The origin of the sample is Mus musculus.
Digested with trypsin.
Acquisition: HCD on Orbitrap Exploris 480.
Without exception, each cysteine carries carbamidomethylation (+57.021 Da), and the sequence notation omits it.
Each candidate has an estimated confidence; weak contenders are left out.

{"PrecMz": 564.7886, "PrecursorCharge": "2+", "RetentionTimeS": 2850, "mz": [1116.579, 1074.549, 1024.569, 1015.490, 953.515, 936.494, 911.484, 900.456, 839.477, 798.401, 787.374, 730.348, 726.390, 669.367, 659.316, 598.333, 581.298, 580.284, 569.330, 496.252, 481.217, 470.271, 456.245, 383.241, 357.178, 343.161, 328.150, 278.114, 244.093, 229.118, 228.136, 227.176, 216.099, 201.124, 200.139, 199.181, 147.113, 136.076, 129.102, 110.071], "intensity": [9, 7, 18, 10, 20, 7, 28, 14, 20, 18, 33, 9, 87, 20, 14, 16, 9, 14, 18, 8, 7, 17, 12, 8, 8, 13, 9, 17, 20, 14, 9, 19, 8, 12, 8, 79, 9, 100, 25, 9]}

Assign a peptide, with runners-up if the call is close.
LDLGAYYSAR
Estimated confidence: 99%

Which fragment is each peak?
136.076 is immonium Y, 201.124 is a2, 229.118 is b2, 357.178 is DLGA internal, 496.252 is y4, 659.316 is y5, 730.348 is y6, 787.374 is y7, 900.456 is y8, 1015.490 is y9